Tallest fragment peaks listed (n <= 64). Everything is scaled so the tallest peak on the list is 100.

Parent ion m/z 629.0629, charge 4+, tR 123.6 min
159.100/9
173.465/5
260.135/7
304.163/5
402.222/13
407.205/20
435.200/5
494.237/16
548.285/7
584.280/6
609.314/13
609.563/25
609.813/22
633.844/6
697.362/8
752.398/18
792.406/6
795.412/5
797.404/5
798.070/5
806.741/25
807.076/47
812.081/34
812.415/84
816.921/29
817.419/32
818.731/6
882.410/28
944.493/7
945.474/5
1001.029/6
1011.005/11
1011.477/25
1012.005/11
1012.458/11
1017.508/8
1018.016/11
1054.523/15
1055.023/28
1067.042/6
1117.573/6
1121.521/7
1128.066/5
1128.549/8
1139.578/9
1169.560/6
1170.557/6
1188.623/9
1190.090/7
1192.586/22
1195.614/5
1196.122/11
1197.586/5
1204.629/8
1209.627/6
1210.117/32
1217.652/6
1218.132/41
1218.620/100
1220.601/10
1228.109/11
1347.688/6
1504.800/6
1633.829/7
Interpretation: DANFLEEERLLREYPQSFEK
Confidence in the match: 90%
Formula: C112H169N29O37
Matched intensity: 28%
Bonds covered: 8 of 19
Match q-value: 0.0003
Protein: SH3 and multiple ankyrin repeat domains protein 1 (Shank1, D3YZU1)
Residues: 128-147
Protein's organism: Mus musculus
Order taken from the database: D1-R9, Y14-Q16
Peak labels: 260.135 is z2 | 407.205 is z3 | 494.237 is z4 | 584.280 is z9^2 | 697.362 is z11^2 | 752.398 is c12^2 | 816.921 is c13^2 | 817.419 is c13^2 iso1 | 882.410 is z7 | 1011.005 is c16^2 | 1012.458 is z8+H | 1054.523 is c17^2 | 1055.023 is c17^2 iso1 | 1121.521 is c9 | 1128.066 is c18^2 | 1192.586 is c19^2 | 1347.688 is c11

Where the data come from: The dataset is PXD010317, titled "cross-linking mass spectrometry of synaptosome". The sample is from Mus musculus. Recorded for this sample: run type: fraction series; strain: C57BL/6; material: hippocampus; extract: synaptosome fraction; treatment: DSSO cross-linking; fraction: SCX fraction 17. Digest: trypsin. Instrument and fragmentation method: LTQ Orbitrap Elite, ETD.